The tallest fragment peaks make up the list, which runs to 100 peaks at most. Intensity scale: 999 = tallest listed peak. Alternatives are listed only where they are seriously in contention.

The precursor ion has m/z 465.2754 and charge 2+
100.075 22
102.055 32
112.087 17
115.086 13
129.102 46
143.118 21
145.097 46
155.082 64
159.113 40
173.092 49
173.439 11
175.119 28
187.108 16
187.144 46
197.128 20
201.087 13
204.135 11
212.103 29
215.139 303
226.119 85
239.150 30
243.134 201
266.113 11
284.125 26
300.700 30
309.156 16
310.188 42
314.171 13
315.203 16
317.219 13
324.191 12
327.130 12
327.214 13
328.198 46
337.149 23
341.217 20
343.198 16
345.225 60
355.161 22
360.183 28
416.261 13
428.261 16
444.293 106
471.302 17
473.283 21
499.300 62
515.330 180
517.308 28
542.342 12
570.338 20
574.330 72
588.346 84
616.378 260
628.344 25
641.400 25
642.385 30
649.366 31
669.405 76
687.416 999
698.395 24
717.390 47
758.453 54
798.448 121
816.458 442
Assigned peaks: 175.119 -> y1 +R, 345.225 -> y3 +GL, 444.293 -> y4 +V, 515.330 -> y5 +A, 616.378 -> y6 +T, 687.416 -> y7 +A, 816.458 -> y8 +E, 243.134 -> b2 +LE, 314.171 -> b3 +A, 327.214 -> y3-H2O, 328.198 -> y3-NH3, 669.405 -> y7-H2O, 798.448 -> y8-H2O, 215.139 -> a2, 201.087 -> int(EA), 341.217 -> int(AVGL), 343.198 -> int(ATAV), 102.055 -> imm(E), 112.087 -> imm(R-NH3)
Possible sequences:
* LEATAVGLR, 0.75
* IEATAVRAV, 0.25
Different peptides fit this precursor.
Measured neutral mass: 928.536 Da
Looks chimeric with: ATALTLANR (2+, m/z 465.77): 173.092 -> b2, 473.283 -> y4, 574.330 -> y5, 642.385 -> b7, 758.453 -> y7

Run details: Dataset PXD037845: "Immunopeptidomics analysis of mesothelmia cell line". Taxon: Homo sapiens. These are peptides measured without any protease digest. MS/MS acquired on Orbitrap Fusion.